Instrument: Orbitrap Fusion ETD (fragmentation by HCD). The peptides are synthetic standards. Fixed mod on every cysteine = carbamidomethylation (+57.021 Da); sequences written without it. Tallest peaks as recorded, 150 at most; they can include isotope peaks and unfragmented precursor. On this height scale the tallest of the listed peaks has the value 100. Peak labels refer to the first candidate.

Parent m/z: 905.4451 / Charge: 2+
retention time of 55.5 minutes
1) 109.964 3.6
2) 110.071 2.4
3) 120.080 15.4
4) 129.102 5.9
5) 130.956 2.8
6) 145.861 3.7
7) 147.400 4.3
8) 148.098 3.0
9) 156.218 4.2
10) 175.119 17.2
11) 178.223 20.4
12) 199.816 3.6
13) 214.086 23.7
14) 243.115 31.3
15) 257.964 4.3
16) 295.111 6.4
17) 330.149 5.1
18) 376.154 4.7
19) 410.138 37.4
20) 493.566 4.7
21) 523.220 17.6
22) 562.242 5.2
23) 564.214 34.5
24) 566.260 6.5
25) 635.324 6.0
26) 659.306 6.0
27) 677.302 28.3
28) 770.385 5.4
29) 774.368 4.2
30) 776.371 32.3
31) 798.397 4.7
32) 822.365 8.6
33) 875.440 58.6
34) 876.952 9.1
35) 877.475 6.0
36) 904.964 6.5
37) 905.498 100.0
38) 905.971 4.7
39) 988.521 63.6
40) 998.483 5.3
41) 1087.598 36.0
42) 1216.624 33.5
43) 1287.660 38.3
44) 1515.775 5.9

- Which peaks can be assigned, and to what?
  {"175.119": "y1", "564.214": "y5", "677.302": "y6", "776.371": "y7", "875.440": "y8", "988.521": "y9", "1087.598": "y10", "1216.624": "y11", "1287.660": "y12", "1515.775": "y14", "295.111": "b2", "410.138": "b3", "523.220": "b4", "822.365": "b7", "635.324": "y12-H2O++", "659.306": "b6-CH4SO", "376.154": "int. M[Oxidation]DL", "120.080": "imm(F)"}

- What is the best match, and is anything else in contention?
  FM[Oxidation]DLAEVIVVIGGCDR
Estimated confidence: almost certain
Not ruled out: none close